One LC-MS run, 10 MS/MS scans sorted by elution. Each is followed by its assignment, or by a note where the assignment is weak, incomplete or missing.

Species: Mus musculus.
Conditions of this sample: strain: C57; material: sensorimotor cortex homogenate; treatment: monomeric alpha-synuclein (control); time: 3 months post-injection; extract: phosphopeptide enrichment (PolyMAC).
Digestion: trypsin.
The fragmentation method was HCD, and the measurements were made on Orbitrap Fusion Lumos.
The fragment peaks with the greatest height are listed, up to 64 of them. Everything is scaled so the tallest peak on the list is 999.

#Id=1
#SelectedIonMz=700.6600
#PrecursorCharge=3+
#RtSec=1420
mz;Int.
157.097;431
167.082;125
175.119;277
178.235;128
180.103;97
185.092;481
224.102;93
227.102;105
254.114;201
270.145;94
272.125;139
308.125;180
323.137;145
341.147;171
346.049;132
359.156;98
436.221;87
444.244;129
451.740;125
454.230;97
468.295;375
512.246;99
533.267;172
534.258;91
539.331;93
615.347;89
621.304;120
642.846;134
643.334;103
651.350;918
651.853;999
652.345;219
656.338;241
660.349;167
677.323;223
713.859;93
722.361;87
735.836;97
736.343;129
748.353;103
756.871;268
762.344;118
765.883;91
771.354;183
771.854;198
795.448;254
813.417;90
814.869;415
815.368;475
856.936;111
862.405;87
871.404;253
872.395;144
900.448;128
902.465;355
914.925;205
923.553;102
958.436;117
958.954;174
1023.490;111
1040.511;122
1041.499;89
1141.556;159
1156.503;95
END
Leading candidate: SPSSLSANVTSS[Phospho]PKGSPSSSR (0.70) or SPSSLSANVTS[Phospho]SPKGSPSSSR (0.20) or SPSSLSANVT[Phospho]SSPKGSPSSSR (0.05)
Protein match: Ubiquitin carboxyl-terminal hydrolase 32 (Usp32, F8VPZ3)
Species: Mus musculus
Peak assignments for the leading candidate:
mz,ion
175.119,y1
436.221,y4
533.267,y5
677.323,y7
902.465,y9
451.740,y9^2
1156.503,y11
735.836,y14^2
771.354,y15^2
814.869,y16^2
871.404,y17^2
914.925,y18^2
958.436,y19^2
185.092,b2
272.125,b3
359.156,b4
722.361,y15-98^2
762.344,y15-18^2
765.883,y16-98^2
862.405,y17-18^2
167.082,b2-18
254.114,b3-18
341.147,b4-18
454.230,b5-18
157.097,a2
736.343,y14^2 iso1
771.854,y15^2 iso1
815.368,y16^2 iso1

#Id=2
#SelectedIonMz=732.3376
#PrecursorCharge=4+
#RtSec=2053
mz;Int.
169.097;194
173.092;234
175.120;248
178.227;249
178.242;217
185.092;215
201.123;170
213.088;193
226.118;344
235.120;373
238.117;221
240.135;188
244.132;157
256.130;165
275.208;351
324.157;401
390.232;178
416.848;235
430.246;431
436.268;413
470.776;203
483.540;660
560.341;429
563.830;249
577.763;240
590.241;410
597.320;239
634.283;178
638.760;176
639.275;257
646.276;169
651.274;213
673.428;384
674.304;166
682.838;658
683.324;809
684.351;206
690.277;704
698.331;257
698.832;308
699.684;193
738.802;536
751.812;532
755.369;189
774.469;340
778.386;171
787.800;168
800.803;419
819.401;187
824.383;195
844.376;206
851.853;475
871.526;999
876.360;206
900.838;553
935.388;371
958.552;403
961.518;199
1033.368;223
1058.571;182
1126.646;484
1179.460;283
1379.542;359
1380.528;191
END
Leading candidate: AEPHSEDDSRDAS[Phospho]PPEPASPTIGLDKK (0.65) or AEPHSEDDS[Phospho]RDASPPEPASPTIGLDKK (0.20)
Protein match: Sterile alpha motif domain-containing protein 14 (Samd14, Q8K070)
Species: Mus musculus
Peak assignments for the leading candidate:
mz,ion
275.208,y2
390.232,y3
560.341,y5
673.428,y6
774.469,y7
871.526,y8
436.268,y8^2
958.552,y9
1126.646,y11
563.830,y11^2
651.274,b6
787.800,b14^2
900.838,b16^2
470.776,y9-18^2
1379.542,b13-98
690.277,b13-98^2
738.802,b14-98^2
851.853,b16-98^2
173.092,a2
238.117,PAS-18 internal
256.130,PAS internal
324.157,PPE internal
597.320,PTIGLD internal

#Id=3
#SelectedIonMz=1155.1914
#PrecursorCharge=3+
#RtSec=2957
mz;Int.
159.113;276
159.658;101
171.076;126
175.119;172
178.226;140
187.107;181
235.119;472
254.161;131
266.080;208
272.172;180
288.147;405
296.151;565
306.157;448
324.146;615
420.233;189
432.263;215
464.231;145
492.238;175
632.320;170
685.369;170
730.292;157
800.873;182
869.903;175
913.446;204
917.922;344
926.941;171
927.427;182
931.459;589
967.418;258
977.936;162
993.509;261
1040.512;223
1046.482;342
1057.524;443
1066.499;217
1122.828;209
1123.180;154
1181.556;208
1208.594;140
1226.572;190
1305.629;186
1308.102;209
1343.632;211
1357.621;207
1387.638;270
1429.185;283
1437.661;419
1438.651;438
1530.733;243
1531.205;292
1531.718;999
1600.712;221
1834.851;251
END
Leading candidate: APHWTSASLTEAAAHPHS[Phospho]PEMKDQGGAGEGLSR (0.80)
Peak assignments:
mz,ion
175.119,y1
432.263,y4
931.459,y10
1046.482,y11
1305.629,y13
306.157,b3
492.238,b4
1181.556,b11
1531.718,b15
913.446,y10-18
1600.712,y16-98
800.873,y16-98^2
1308.102,y26-98^2
1343.632,y27-98^2
1437.661,y29-98^2
1530.733,y30-98^2
288.147,b3-18
1834.851,b18-98
917.922,b18-98^2
235.119,PH internal
296.151,HW-28 internal
324.146,HW internal

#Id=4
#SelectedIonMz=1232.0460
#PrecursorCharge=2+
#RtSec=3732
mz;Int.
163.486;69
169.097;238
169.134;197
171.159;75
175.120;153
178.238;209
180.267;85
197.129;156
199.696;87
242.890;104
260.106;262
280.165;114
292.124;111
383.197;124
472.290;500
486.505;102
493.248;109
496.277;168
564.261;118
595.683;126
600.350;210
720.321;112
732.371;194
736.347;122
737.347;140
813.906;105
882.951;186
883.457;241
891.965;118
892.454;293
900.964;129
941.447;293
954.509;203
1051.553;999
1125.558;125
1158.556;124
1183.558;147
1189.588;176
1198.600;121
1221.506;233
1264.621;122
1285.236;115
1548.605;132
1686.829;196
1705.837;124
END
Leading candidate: VC[Carbamidomethyl]VGS[Phospho]PPGPGLGSS[Phospho]PPGAEGAPSLR (0.80) or VC[Carbamidomethyl]VGS[Phospho]PPGPGLGS[Phospho]SPPGAEGAPSLR (0.10)
Protein match: Serine/threonine-protein kinase ULK2 (Ulk2, Q9QY01)
Species: Mus musculus
Peak assignments for the leading candidate:
mz,ion
175.120,y1
472.290,y4
600.350,y6
954.509,y10
1051.553,y11
260.106,b2
1264.621,y14-98
891.965,y20-98^2
736.347,b8-98

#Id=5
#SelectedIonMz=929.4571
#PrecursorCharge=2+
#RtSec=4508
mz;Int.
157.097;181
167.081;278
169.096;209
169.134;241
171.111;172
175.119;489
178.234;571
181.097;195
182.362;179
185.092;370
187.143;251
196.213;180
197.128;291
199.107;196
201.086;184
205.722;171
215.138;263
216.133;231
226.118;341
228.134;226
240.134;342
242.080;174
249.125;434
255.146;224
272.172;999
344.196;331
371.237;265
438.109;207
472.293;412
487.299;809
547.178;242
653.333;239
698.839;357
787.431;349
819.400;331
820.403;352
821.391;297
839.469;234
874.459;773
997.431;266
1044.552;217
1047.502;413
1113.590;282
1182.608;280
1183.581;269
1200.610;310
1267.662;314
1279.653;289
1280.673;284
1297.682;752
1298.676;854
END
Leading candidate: ITFTPSS[Phospho]GISSEVTVPR (0.85) or ITFTPS[Phospho]SGISSEVTVPR (0.10)
Formula: C78H129N20O30P
Share of listed intensity explained: 41%
Protein match: Tenascin-R (Tnr, Q8BYI9)
Species: Mus musculus
Residues the ladder does not order: I1-T2, F3-S7, G8-I9, S11-V13
Peak assignments for the leading candidate:
mz,ion
175.119,y1
272.172,y2
371.237,y3
472.293,y4
787.431,y7
874.459,y8
1044.552,y10
215.138,b2
255.146,y2-17
1113.590,y11-98
1200.610,y12-98
1297.682,y13-98
197.128,b2-18
344.196,b3-18
187.143,a2
1298.676,y13-98 iso1

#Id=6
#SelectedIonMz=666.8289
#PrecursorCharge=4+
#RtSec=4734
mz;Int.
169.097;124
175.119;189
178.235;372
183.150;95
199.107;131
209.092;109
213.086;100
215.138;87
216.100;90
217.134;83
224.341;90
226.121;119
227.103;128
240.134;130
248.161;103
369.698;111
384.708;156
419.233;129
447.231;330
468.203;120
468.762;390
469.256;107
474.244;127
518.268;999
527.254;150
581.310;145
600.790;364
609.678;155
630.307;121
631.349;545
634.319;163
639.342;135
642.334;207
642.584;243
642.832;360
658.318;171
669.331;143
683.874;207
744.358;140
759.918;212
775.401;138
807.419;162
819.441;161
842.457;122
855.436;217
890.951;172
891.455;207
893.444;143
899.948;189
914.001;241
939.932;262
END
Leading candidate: FPAAARPRS[Phospho]PS[Phospho]PISTLSHLAGSAGR (0.85)
Formula: C109H180N36O38P2
Share of listed intensity explained: 51%
Protein match: Metabotropic glutamate receptor 5 (Grm5, Q3UVX5)
Species: Mus musculus
Residues the ladder does not order: F1-S11, P12-L16, G21-G24
Peak assignments:
mz,ion
175.119,y1
447.231,y5
518.268,y6
631.349,y7
384.708,y8^2
855.436,y9
683.874,y14^2
468.762,b9-98^2
600.790,b11-98^2
899.948,b17-98^2
939.932,b17-18^2
217.134,a2
642.334,p-98^4
169.097,PA internal
215.138,TL internal
240.134,PAA internal
642.584,p-98^4 iso1
642.832,p-98^4 iso2

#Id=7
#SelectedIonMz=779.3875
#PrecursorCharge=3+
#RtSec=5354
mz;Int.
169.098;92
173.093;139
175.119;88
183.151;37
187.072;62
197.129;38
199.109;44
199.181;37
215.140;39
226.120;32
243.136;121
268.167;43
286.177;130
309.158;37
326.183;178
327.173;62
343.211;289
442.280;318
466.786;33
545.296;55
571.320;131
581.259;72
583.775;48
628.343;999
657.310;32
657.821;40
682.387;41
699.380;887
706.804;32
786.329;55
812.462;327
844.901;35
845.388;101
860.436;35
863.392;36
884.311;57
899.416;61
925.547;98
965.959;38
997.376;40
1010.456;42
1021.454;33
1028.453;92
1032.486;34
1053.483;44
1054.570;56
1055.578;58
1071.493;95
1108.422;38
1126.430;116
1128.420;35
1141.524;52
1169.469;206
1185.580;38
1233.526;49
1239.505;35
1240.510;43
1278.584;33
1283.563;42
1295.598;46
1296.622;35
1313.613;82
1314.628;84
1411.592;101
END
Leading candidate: TALPTSGSS[Phospho]TGELELLAGEVPAR (0.30) or TALPTSGS[Phospho]STGELELLAGEVPAR (0.25) or TALPTS[Phospho]GSSTGELELLAGEVPAR (0.20) or TALPTSGSST[Phospho]GELELLAGEVPAR (0.15)
Protein match: Epsin-1 (Epn1, Q80VP1)
Species: Mus musculus
Peak assignments for the leading candidate:
mz,ion
175.119,y1
343.211,y3
442.280,y4
628.343,y6
699.380,y7
812.462,y8
925.547,y9
173.093,b2
286.177,b3
571.320,b6
1169.469,b12
1411.592,b14
326.183,y3-17
268.167,b3-18
1071.493,b12-98
1313.613,b14-98
169.098,PA internal
187.072,GE internal
197.129,VP internal
199.109,PT internal
215.140,EL-28 internal
243.136,EL internal

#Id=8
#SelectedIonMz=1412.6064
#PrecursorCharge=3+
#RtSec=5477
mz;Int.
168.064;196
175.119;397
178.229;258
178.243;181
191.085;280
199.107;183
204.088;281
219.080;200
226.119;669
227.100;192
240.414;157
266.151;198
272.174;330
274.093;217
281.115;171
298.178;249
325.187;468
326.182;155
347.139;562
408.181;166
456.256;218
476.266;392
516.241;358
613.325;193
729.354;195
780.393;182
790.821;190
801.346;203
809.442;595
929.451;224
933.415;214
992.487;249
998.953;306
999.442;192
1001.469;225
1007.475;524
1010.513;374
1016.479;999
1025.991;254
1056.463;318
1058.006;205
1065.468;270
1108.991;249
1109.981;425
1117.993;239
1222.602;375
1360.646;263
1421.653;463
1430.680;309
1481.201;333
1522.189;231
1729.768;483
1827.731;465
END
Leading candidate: SMQFDDS[Phospho]IGVLQANSQGFTPPGMDRSS[Phospho]PDNSPVHGMLR (0.25) or SMQFDDSIGVLQANSQGFT[Phospho]PPGMDRSS[Phospho]PDNSPVHGMLR (0.20) or SMQFDDSIGVLQANS[Phospho]QGFTPPGMDRSS[Phospho]PDNSPVHGMLR (0.05)
Peak assignments for the leading candidate:
mz,ion
175.119,y1
476.266,y4
613.325,y5
809.442,y7
1010.513,y9
1222.602,y11
1065.468,y19^2
219.080,b2
347.139,b3
1016.479,y19-98^2
1056.463,y19-18^2
191.085,a2

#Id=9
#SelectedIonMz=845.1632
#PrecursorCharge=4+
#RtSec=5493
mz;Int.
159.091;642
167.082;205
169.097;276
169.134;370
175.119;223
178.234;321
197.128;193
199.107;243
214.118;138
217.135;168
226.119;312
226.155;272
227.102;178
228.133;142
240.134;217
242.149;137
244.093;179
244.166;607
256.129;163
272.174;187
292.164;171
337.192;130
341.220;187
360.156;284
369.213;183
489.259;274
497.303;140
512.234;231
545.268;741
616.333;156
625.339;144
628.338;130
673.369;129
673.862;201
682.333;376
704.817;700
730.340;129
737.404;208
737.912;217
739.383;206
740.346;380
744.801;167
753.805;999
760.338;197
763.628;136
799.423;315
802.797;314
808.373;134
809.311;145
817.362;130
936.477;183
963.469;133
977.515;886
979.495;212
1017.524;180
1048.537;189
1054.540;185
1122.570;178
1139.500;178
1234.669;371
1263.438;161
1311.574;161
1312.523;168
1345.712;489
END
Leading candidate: AAADPFDTS[Phospho]SGS[Phospho]VQLIAIKPSALPVVHPASDR (0.15) or AAADPFDTSS[Phospho]GS[Phospho]VQLIAIKPSALPVVHPASDR (0.10) or AAADPFDTS[Phospho]S[Phospho]GSVQLIAIKPSALPVVHPASDR (0.10) or AAADPFDT[Phospho]SSGS[Phospho]VQLIAIKPSALPVVHPASDR (0.10)
Peak assignments for the leading candidate:
mz,ion
175.119,y1
545.268,y5
682.333,y6
977.515,y9
489.259,y9^2
1345.712,y13
673.369,y13^2
737.404,y14^2
214.118,b3
360.156,y3-17
616.333,y12-17^2
256.129,PSA internal
341.220,VQL internal
369.213,PSAL internal
737.912,y14^2 iso1

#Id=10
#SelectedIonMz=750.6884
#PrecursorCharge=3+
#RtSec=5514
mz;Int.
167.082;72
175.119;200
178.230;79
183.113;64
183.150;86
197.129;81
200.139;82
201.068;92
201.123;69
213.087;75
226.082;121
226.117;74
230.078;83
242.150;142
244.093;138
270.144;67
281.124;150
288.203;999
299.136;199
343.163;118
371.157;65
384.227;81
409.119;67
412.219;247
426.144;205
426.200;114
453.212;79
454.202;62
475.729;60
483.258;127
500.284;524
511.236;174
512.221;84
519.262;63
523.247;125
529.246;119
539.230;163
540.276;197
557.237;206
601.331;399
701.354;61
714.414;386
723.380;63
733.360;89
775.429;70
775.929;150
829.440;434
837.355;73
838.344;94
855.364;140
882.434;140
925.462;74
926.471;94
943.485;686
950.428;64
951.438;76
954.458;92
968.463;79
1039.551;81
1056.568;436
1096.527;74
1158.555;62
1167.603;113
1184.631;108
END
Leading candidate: ENMS[Phospho]LPSNLQLNDLTPDLR (0.80) or ENMSLPS[Phospho]NLQLNDLTPDLR (0.20)
Protein match: Transmembrane protein 25 (Tmem25, Q9DCF1)
Species: Mus musculus
Peak assignments for the leading candidate:
mz,ion
175.119,y1
288.203,y2
500.284,y4
601.331,y5
714.414,y6
829.440,y7
943.485,y8
1056.568,y9
1184.631,y10
244.093,b2
483.258,y4-17
1039.551,y9-17
1167.603,y10-17
226.082,b2-18
557.237,b5-98
855.364,b8-98
213.087,PD internal
230.078,ND internal
242.150,LQ internal
281.124,PSN-18 internal
299.136,PSN internal
343.163,LND internal
412.219,LPSN internal
540.276,PSNLQ internal